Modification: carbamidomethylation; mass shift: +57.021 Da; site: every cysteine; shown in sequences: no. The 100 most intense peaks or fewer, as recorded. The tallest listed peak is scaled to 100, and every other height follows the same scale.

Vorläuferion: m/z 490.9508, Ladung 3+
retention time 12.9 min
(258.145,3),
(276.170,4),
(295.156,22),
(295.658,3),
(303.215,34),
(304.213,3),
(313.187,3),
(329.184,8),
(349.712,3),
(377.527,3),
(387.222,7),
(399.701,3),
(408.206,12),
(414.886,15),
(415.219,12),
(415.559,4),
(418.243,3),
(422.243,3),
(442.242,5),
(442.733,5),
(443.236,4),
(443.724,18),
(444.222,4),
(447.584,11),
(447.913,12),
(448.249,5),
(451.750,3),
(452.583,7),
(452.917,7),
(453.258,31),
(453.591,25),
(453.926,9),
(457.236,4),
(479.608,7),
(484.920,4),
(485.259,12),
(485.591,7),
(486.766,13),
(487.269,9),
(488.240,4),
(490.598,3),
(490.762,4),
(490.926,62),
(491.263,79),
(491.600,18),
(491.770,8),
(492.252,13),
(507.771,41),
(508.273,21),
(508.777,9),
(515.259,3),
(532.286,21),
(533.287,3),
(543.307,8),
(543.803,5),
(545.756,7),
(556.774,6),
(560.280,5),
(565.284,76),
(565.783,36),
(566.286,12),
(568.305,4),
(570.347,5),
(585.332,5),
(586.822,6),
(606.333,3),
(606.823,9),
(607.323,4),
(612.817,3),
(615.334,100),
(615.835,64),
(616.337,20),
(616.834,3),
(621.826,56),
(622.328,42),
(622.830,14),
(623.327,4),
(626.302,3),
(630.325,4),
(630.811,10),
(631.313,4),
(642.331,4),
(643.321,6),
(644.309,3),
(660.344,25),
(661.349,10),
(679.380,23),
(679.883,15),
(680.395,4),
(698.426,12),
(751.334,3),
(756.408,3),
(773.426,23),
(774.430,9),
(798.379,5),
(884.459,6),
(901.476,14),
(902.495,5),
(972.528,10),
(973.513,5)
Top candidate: LKGSLAQLQNDKR
Probability correct: 99%
Other contenders: none
PTMs: none; Molecular formula: C62H111N21O20; Theoretical neutral mass: 1469.8314 Da; Bond coverage: 11 of 12; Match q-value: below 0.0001; Protein match: TPR domain protein (MXAN_3736, Q1D602); Residues: 199-211; Residues whose order the peaks leave open: K12-R13
Annotated peaks: y_11(2+) 615.334 | y_11(2+) iso1 615.835 | y_2 303.215 | y_12(3+) 453.258 | y_12(3+) iso1 453.591 | y_5 660.344 | y_12(2+) 679.380 | y_6 773.426 | y_4 532.286 | y_11(2+) iso2 616.337 | y_12(2+) iso1 679.883 | y_7 901.476 | y_8(2+) 486.766 | b_7 698.426 | y_5 iso1 661.349 | y_8 972.528 | y_12(3+) iso2 453.926 | y_11-NH3(2+) 606.823 | y_6 iso1 774.430 | y_8(2+) iso1 487.269 | GSLA internal 329.184 | y_9(2+) 543.307 | y_6(2+) 387.222 | y_5-NH3 643.321 | y_10(2+) 586.822 | y_7-NH3 884.459 | y_7-H2O(2+) 442.242 | y_9(2+) iso1 543.803 | y_7-NH3(2+) 442.733 | y_11-NH3(2+) iso1 607.323 | y_7-NH3(2+) iso1 443.236 | y_5-H2O 642.331 | GSL internal 258.145 | y_11-H2O(2+) 606.333 | y_6-NH3 756.408 | y_3 418.243 | LAQ internal 313.187 | y_4 iso1 533.287 | y_4-NH3 515.259 | y_11(2+) iso3 616.834 | b_7(2+) 349.712

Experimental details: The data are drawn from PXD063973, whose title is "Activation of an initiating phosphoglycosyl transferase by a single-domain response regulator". Organism(s): Myxococcus xanthus DK 1622. Digest: trypsin. Instrument: Orbitrap Exploris 480, HCD.